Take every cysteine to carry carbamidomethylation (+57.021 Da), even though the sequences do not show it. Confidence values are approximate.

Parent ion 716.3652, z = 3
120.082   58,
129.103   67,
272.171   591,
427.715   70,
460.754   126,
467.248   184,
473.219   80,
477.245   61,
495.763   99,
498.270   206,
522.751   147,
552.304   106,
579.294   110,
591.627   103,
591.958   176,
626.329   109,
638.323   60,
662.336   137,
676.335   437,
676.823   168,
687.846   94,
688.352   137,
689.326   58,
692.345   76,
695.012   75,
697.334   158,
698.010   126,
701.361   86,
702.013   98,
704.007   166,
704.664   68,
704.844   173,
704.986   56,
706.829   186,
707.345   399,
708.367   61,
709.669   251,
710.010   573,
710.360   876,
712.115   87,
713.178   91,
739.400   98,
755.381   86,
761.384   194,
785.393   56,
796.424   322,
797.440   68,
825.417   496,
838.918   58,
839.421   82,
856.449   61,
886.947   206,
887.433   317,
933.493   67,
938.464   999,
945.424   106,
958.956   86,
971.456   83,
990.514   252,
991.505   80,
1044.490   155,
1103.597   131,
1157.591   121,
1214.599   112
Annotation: y2 272.17, y4 498.27, y5 626.33, y6 739.40, y7 796.42, y8 933.49, y8^2 467.25, y9 990.51, y9^2 495.76, y10 1103.60, y10^2 552.30, y13^2 755.38, b6 638.32, b7 785.39, b8 945.42, b8^2 473.22, b9 1044.49, b9^2 522.75, b10 1157.59, b10^2 579.29, b11 1214.60, b12^2 676.34, b13^2 704.84, b14^2 761.38, b15^2 825.42, b17^2 938.46, precursor-H2O^3 710.36, F immonium 120.08
Sequence: RASPPEFCVLGHGLQPEPR - 99%
Monoisotopic mass: 2146.0742 Da
Precursor error: -0.2 ppm
Intensity explained: 57%
Backbone bonds with an ion: 11 of 18
Order not fixed by the main ion series: R1-E6, P16-E17, P18-R19

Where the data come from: Experimental condition: run type: standard. The peptide ions were fragmented by HCD. The peptides are synthetic standards.